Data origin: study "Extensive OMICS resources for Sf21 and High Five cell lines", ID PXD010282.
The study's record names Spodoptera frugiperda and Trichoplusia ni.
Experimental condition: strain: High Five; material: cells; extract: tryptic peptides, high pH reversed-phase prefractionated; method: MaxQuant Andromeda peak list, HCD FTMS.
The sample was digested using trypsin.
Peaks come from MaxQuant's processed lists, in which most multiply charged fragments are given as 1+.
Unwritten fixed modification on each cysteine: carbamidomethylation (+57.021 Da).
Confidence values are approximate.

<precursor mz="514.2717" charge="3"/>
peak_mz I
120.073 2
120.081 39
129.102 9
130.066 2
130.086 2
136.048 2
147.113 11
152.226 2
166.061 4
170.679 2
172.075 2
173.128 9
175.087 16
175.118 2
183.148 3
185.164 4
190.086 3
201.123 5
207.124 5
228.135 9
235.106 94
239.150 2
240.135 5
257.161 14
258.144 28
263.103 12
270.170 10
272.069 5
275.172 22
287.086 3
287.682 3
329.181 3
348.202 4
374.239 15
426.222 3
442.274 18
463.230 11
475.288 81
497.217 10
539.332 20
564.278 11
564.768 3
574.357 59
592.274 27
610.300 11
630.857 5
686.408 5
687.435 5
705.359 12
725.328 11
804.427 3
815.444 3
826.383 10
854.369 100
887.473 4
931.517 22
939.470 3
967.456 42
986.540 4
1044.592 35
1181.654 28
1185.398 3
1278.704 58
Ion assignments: 120.08 -> F immonium | 129.10 -> y1-H2O | 130.09 -> y1-NH3 | 147.11 -> y1 | 173.13 -> internal VT-CO | 201.12 -> internal VT | 228.14 -> internal VQ | 235.11 -> a2 | 257.16 -> y2-H2O | 258.14 -> y2-NH3 | 263.10 -> b2 | 275.17 -> y2 | 287.68 -> y5++ | 329.18 -> internal TVQ | 348.20 -> internal PHI | 374.24 -> y3 | 463.23 -> internal PHID | 475.29 -> y4 | 497.22 -> b4 | 574.36 -> y5 | 592.27 -> internal PHIDE | 610.30 -> b5 | 630.86 -> y11-H2O++ | 687.44 -> y6 | 705.36 -> internal PHIDEI | 725.33 -> b6 | 854.37 -> b7 | 931.52 -> y8 | 967.46 -> b8 | 1044.59 -> y9 | 1181.65 -> y10 | 1278.70 -> y11
Rank 1: DFPHIDEIVTVQK (0.99)
Chemical formula: C70H109N17O22; Cleavages seen: 11 of 12; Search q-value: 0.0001; Protein match: Serine/threonine-protein kinase TOR (LOC113507625, A0A7E5X1F0); Protein's organism: Trichoplusia ni; Measured neutral mass: 1539.793 Da